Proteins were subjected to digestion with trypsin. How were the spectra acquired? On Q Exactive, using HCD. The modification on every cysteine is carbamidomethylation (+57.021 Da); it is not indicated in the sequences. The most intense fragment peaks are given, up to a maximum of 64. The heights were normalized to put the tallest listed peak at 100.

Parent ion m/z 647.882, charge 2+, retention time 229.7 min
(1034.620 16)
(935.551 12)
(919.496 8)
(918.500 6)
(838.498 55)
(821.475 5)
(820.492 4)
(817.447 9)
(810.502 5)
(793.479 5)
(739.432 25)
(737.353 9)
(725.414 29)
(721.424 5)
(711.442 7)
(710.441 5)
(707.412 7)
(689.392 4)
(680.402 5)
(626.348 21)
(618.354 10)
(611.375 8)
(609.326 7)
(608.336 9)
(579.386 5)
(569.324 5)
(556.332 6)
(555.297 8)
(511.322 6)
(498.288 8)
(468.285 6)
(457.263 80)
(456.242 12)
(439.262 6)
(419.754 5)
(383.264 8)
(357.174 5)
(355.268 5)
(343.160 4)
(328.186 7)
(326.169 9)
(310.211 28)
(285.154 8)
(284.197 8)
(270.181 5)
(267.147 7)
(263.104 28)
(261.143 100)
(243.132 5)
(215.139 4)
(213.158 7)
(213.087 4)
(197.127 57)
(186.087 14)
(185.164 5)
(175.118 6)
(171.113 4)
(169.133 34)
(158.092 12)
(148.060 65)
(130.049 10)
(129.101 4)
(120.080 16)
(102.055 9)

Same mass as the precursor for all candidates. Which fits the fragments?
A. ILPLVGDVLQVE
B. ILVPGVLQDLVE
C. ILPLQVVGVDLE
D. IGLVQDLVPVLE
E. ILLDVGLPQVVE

IGLVQDLVPVLE, listed as D.

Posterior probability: 0.99
Marked peaks:
  261.143 y2
  457.263 y4
  148.060 y1
  197.127 internal VP
  838.498 b8
  169.133 internal VP-CO
  310.211 internal LVP
  739.432 b7
  626.348 b6
  1034.620 b10
  935.551 b9
  456.242 internal LVQD
  130.049 y1-H2O
  608.336 b6-H2O
  102.055 imm E
  383.264 b4
  284.197 b3
  213.158 internal LV
  711.442 a7
  609.326 b6-NH3
  328.186 internal DLV
  511.322 b5
  556.332 y5
  810.502 a8
  357.174 internal QDL
  355.268 a4
  270.181 internal GLV
  821.475 b8-NH3
  243.132 y2-H2O
  185.164 internal LV-CO
  721.424 b7-H2O
  343.160 internal VQD
  171.113 b2
  820.492 b8-H2O